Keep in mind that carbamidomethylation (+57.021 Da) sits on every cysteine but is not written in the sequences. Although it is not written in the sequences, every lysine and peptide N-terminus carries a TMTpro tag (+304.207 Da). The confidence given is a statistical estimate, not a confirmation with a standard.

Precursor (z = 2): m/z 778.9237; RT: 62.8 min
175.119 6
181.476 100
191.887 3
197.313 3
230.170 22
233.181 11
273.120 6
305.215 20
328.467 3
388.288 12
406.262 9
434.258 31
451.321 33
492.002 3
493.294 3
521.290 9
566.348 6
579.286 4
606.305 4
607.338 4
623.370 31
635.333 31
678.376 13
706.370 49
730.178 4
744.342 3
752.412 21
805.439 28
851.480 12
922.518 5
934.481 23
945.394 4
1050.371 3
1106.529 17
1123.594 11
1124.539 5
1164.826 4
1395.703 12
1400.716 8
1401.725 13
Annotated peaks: y1 +K = 451.321, y2 +D = 566.348, y3 +G = 623.370, y4 +E = 752.412, y5 +V = 851.480, y6 +A = 922.518, y8 +SN = 1123.594, b1 +E = 434.258, b2 +S = 521.290, b3 +N = 635.333, b4 +A = 706.370, b5 +V = 805.439, b6 +E = 934.481, b8 +GD = 1106.529, a1 = 406.262, a2 = 493.294, a3 = 607.338, a4 = 678.376, int SNA = 273.120, whole tag = 305.215
Putative peptide: ESNAVEGDK (99%)
Modified residues: only the fixed ones
Chemical formula: C53[13C]14H111N13[15N]4O24
Calculated monoisotopic mass: 1555.8339 Da
Backbone bonds with an ion: 8 of 8
Source protein: Voltage-dependent N-type calcium channel subunit alpha-1B (Cacna1b, O55017)
Location: 996-1004
Species: Mus musculus

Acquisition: The study covers Homo sapiens and Mus musculus. Experimental condition: run type: fraction series; material: hippocampus; tmt channels: wild type and Crbn knockout mice (4 each); fraction: 4. The peptides result from digestion with trypsin. Instrument: Orbitrap Eclipse; fragmentation: HCD.